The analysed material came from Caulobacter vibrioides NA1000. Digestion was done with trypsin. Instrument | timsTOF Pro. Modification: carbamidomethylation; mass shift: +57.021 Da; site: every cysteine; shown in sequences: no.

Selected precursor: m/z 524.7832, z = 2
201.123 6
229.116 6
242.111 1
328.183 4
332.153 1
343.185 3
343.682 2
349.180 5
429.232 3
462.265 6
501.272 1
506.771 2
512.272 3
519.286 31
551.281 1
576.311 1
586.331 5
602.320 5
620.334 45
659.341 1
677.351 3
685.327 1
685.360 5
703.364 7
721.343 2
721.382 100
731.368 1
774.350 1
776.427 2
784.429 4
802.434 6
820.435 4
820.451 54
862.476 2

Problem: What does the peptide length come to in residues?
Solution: It contains 10 residues.

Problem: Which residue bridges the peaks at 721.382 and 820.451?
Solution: Spacing 99.069 -> valine (V), residue mass 99.068.

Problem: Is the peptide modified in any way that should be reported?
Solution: No.

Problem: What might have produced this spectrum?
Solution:
  DIVTTGLSSR	confident, 99%

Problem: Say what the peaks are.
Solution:
- 201.123: a2
- 229.116: b2
- 328.183: b3
- 332.153: y3-NH3
- 349.180: y3
- 429.232: b4
- 462.265: y4
- 501.272: y5-H2O
- 512.272: b5-H2O
- 519.286: y5
- 602.320: y6-H2O
- 620.334: y6
- 703.364: y7-H2O
- 721.382: y7
- 802.434: y8-H2O
- 820.451: y8

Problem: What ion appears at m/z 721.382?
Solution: m/z 721.382: y7, the last 7 residues (TTGLSSR), charge 1+.

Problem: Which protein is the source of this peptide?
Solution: Orotate phosphoribosyltransferase (pyrE, B8H621), residues 117 to 126.

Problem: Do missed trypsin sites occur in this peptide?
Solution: There are none.

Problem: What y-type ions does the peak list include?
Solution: y3, y4, y5, y6, y7 and y8.